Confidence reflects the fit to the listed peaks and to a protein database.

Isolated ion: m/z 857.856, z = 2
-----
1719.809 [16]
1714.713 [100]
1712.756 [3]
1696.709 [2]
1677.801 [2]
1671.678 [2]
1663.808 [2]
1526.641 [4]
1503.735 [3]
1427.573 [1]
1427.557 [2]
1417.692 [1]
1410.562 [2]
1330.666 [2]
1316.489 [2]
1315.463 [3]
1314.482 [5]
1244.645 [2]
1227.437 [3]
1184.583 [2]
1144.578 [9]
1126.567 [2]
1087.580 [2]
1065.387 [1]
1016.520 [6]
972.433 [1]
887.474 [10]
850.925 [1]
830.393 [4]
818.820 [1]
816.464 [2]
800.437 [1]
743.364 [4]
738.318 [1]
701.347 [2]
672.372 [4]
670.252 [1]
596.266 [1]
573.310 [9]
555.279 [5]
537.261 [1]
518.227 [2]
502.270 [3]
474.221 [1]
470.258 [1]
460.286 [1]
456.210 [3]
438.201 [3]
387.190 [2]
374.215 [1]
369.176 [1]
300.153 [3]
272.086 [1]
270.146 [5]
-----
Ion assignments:
- 518.23: y4
- 1227.44: y9
- 1314.48: y10
- 1427.56: y11
- 1526.64: y12
- 1410.56: y11-NH3
- 270.15: b3-H2O
- 470.26: b5-H2O
- 1714.71: prec
Potential peptides:
* STVISYEC[Carbamidomethyl]C[Carbamidomethyl]PGYEK plus a sodium ion in place of a proton (+21.982 Da), site not determined, probability 40%

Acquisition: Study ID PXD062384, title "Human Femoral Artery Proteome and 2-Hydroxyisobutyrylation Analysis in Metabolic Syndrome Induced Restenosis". The sample was sourced from Homo sapiens. Digestion protease: trypsin. What were the spectra measured on? timsTOF Pro. Multiply charged fragments may be listed at their singly charged m/z, since the data were charge-deconvoluted.